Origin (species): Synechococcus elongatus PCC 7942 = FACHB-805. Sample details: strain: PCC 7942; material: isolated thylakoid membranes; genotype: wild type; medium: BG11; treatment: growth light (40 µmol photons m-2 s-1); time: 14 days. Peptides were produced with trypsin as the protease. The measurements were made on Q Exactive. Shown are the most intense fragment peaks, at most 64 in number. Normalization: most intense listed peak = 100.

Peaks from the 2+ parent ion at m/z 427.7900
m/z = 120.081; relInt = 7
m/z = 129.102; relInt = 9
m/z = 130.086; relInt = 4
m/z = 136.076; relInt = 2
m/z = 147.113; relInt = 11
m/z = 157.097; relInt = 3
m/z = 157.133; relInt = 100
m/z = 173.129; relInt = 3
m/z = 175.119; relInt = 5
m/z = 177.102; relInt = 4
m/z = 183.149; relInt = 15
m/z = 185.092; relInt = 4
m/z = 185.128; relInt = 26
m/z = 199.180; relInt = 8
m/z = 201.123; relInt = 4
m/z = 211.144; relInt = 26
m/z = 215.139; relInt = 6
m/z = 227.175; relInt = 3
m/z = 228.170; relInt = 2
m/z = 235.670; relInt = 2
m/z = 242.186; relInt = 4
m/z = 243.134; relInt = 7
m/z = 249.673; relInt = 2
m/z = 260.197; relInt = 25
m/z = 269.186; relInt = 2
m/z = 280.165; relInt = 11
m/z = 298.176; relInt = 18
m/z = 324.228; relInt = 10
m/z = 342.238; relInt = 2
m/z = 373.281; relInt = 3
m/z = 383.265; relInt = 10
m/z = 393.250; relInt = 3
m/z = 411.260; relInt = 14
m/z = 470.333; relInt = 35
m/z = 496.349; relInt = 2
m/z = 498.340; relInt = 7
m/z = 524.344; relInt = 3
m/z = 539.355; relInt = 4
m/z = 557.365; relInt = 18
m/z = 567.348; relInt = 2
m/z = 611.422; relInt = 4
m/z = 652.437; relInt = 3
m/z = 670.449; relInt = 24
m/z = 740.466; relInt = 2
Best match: ALLSPLLK
Probability correct: 99%
Molecular formula: C41H75N9O10; Monoisotopic mass: 853.5637 Da; Precursor mass error: +2.1 ppm; Intensity explained: 87%
Assigned peaks:
129.102 → y1-H2O
130.086 → y1-NH3
147.113 → y1
157.097 → SP-CO internal
157.133 → a2
173.129 → LS-CO internal
183.149 → PL-CO internal
185.092 → SP internal
185.128 → b2
199.180 → LL-CO internal
201.123 → LS internal
211.144 → PL internal
227.175 → LL internal
235.670 → y4^2
242.186 → y2-H2O
260.197 → y2
280.165 → LSP-H2O internal
298.176 → LSP internal
324.228 → PLL internal
373.281 → y3
383.265 → y7-H2O^2
411.260 → LLSP internal
470.333 → y4
539.355 → y5-H2O
557.365 → y5
652.437 → y6-H2O
670.449 → y6